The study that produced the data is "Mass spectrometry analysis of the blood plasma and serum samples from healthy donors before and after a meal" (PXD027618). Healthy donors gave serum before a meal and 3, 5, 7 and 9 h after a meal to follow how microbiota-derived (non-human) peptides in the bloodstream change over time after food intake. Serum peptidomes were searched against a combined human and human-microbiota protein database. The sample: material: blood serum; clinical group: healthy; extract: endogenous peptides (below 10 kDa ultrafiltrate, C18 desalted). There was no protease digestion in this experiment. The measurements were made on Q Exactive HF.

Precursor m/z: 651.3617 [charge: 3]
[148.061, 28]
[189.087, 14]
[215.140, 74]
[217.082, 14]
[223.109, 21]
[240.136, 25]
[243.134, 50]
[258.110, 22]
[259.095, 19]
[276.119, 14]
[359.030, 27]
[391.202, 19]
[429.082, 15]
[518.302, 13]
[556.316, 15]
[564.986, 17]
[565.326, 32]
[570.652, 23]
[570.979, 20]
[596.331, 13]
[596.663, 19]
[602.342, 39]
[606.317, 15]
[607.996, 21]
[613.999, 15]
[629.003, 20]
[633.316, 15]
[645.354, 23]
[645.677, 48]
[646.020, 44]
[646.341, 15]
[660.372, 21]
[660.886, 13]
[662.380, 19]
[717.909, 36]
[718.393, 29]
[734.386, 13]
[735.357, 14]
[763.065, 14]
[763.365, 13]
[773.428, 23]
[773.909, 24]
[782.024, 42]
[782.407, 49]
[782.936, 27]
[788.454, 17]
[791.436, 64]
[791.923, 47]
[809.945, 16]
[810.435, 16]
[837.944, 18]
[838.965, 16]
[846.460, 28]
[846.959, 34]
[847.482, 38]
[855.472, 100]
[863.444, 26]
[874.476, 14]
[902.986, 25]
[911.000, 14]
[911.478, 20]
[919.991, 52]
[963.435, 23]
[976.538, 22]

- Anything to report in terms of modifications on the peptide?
  No.

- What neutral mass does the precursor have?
  1951.063 Da [(m/z − 1.00728) × 3].

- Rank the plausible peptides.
  IEKFDKSKLKKTETQE 99%

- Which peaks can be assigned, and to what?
  148.061 = y1 +E, 276.119 = y2 +Q, 735.357 = y6, 863.444 = y7 +K, 596.331 = y10++ +SKL, 660.372 = y11++ +K, 717.909 = y12++ +D, 791.436 = y13++ +F, 855.472 = y14++ +K, 570.652 = y14+++, 919.991 = y15++ +E, 243.134 = b2 +IE, 518.302 = b4 +KF, 633.316 = b5 +D, 976.538 = b8 +KSK, 788.454 = b13++, 838.965 = b14++ +T, 902.986 = b15++ +Q, 258.110 = y2-H2O, 259.095 = y2-NH3, 782.407 = y13-H2O++, 782.936 = y13-NH3++, 846.460 = y14-H2O++, 846.959 = y14-NH3++, 911.000 = y15-H2O++, 911.478 = y15-NH3++, 215.140 = a2, 645.354 = precursor-H2O+++, 645.677 = precursor-NH3+++, 391.202 = int. KFD, 570.979 = y14+++ iso1, 646.020 = precursor-NH3+++ iso1